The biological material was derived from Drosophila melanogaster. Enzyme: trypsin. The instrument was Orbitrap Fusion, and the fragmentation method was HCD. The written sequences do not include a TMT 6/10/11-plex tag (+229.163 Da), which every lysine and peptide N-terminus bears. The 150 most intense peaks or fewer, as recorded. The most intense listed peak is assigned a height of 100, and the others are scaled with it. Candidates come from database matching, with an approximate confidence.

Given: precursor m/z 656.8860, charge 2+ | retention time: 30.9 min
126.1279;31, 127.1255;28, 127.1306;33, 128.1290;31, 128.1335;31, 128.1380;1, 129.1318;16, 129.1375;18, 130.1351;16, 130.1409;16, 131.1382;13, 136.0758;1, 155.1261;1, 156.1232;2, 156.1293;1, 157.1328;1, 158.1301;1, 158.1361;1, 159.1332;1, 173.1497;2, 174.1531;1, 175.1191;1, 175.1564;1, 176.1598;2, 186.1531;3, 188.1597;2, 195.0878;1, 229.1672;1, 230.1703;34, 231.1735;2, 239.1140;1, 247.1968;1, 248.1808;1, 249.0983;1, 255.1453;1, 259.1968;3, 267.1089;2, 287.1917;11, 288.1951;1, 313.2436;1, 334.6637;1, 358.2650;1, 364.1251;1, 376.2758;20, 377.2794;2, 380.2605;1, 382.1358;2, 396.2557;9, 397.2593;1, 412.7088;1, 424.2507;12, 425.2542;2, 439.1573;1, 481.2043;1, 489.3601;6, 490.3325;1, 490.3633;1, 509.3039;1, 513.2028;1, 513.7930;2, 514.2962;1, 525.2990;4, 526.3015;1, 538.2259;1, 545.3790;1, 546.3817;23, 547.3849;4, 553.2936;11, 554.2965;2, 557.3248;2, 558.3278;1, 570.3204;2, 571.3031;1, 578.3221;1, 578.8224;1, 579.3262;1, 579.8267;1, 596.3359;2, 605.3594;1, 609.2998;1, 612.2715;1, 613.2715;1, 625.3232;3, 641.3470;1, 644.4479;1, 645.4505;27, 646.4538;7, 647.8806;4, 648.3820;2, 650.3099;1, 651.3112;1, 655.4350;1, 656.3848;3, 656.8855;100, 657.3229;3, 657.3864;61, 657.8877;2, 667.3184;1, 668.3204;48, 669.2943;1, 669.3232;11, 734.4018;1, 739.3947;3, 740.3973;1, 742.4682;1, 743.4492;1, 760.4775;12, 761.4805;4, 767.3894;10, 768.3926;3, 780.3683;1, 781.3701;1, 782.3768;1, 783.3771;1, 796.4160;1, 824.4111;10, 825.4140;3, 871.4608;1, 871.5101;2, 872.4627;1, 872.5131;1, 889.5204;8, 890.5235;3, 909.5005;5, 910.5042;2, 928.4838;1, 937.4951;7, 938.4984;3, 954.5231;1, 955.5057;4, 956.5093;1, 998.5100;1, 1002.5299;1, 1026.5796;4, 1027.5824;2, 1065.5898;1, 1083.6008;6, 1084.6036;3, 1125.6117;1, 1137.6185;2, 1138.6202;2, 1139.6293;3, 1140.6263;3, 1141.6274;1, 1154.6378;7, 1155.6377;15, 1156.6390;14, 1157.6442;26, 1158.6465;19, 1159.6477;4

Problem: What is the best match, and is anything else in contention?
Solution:
1. GHEDVGLK (0.99)

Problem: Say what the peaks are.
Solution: 126.1279 = reporter, 127.1255 = reporter, 127.1306 = reporter, 128.1290 = reporter, 128.1335 = reporter, 128.1380 = reporter, 129.1318 = reporter, 129.1375 = reporter, 130.1351 = reporter, 130.1409 = reporter, 131.1382 = reporter, 230.1703 = cleaved tag, 231.1735 = cleaved tag isotope, 239.1140 = int. HE-CO, 249.0983 = int. HE-H2O, 259.1968 = a(1), 267.1089 = int. HE, 287.1917 = b(1), 288.1951 = b(1) isotope, 334.6637 = b(4)++, 358.2650 = y(1)-H2O, 364.1251 = int. HED-H2O, 376.2758 = y(1), 377.2794 = y(1) isotope, 382.1358 = int. HED, 396.2557 = a(2), 397.2593 = a(2) isotope, 412.7088 = b(6)++, 424.2507 = b(2), 425.2542 = b(2) isotope, 481.2043 = int. HEDV, 489.3601 = y(2), 490.3633 = y(2) isotope, 513.7930 = y(7)++, 514.2962 = y(7)++ isotope, 525.2990 = a(3), 526.3015 = a(3) isotope, 546.3817 = y(3), 547.3849 = y(3) isotope, 553.2936 = b(3), 554.2965 = b(3) isotope, 645.4505 = y(4), 646.4538 = y(4) isotope, 647.8806 = prec-H2O++, 648.3820 = prec-H2O++ isotope, 650.3099 = b(4)-H2O, 656.8855 = prec++, 657.3864 = prec++ isotope, 657.8877 = prec++ 2nd isotope, 668.3204 = b(4), 669.3232 = b(4) isotope, 739.3947 = a(5), 740.3973 = a(5) isotope, 742.4682 = y(5)-H2O, 743.4492 = y(5)-NH3, 760.4775 = y(5), 761.4805 = y(5) isotope, 767.3894 = b(5), 768.3926 = b(5) isotope, 796.4160 = a(6), 824.4111 = b(6), 825.4140 = b(6) isotope, 871.5101 = y(6)-H2O, 872.5131 = y(6)-H2O isotope, 889.5204 = y(6), 890.5235 = y(6) isotope, 909.5005 = a(7), 910.5042 = a(7) isotope, 937.4951 = b(7), 938.4984 = b(7) isotope, 1026.5796 = y(7), 1027.5824 = y(7) isotope

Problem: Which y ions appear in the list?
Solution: y1, y2, y3, y4, y5, y6 and y7.

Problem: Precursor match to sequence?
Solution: theoretical_mz=656.8849; error=+1.7 ppm.

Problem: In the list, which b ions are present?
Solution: b1, b2, b3, b4, b5, b6 and b7.